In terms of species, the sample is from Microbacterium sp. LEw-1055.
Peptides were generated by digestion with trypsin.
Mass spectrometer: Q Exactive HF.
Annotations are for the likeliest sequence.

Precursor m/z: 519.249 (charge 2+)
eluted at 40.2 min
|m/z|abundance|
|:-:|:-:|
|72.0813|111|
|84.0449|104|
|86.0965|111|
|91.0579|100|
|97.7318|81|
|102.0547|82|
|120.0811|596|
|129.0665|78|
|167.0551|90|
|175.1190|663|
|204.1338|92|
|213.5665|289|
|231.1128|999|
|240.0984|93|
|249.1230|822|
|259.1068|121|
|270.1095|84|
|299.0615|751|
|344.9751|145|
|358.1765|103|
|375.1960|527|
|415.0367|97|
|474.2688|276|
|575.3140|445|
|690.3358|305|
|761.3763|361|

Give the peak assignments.
immonium V 72.0813
immonium E-H2O 84.0449
a1 102.0547
immonium F 120.0811
y1 175.1190
a2 249.1230
b2-H2O 259.1068
y3-NH3 358.1765
y3 375.1960
y4 474.2688
y5 575.3140
y6 690.3358
y7 761.3763

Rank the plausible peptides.
EFADTVAER
Confidence in the match: 0.99
Competing matches: none close

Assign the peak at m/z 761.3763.
At m/z 761.3763: y7, corresponding to the last 7 residues (ADTVAER), charge 1+.

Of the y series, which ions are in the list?
y1, y3, y4, y5, y6 and y7.

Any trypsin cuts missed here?
Count: 0.